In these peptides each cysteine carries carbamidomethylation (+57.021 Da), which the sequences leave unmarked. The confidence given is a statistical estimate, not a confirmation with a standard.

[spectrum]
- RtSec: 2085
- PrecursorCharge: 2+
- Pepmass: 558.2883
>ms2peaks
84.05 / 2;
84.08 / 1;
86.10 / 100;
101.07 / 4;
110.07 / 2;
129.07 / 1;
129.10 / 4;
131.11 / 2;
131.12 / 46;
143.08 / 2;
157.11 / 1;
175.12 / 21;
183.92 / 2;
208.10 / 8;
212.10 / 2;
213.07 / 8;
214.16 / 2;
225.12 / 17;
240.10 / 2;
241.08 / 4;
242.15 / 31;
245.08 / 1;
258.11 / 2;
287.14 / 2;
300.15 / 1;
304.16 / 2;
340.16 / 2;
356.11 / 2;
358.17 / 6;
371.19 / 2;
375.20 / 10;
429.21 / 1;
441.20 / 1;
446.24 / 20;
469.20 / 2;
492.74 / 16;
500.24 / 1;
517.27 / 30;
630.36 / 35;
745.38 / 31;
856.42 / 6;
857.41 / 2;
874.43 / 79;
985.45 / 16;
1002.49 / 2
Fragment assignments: 175.12 (y1 +R), 304.16 (y2 +E), 375.20 (y3 +A), 446.24 (y4 +A), 517.27 (y5 +A), 630.36 (y6 +L), 745.38 (y7 +D), 874.43 (y8 +E), 1002.49 (y9 +Q), 242.15 (b2 +LQ), 371.19 (b3 +E), 157.11 (y1-H2O), 287.14 (y2-NH3), 429.21 (y4-NH3), 856.42 (y8-H2O), 857.41 (y8-NH3), 985.45 (y9-NH3), 492.74 (y9-H2O^2), 225.12 (b2-NH3), 469.20 (b4-NH3), 214.16 (a2), 143.08 (internal AA), 240.10 (internal QE-H2O), 245.08 (internal ED), 258.11 (internal QE), 84.05 (immonium E-H2O), 86.10 (immonium L/I), 101.07 (immonium Q)
Top hit: LQEDLAAAER
Confidence: 99%
Modified residues: none; Formula: C46H78N14O18; Monoisotopic mass: 1114.5619 Da; Matched intensity: 83%

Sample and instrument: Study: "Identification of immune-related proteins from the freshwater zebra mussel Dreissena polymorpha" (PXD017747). Sample: Dreissena polymorpha. The proteins underwent trypsin digestion. MS instrument: Q Exactive HF.